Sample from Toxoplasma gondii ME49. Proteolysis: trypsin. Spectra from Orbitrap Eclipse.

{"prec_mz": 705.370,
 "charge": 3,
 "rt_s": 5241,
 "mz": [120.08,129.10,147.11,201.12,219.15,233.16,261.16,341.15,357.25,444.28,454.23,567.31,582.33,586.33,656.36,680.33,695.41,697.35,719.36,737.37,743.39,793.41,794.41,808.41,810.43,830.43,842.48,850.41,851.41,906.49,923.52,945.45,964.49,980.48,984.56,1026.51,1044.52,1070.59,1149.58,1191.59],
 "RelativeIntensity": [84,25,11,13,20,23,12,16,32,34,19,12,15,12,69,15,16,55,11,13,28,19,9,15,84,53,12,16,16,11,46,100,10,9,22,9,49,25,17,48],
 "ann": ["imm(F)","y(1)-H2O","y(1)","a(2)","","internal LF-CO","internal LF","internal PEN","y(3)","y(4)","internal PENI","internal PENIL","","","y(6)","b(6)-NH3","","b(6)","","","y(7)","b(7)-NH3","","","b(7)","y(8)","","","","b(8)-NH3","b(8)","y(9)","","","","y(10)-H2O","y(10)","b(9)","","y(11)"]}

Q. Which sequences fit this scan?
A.
  DLKPENILFVDSSPDSPIK: 99%

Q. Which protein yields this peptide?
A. non-specific serine/threonine protein kinase (CDPK9, A0A125YFH6), residues 308 to 326.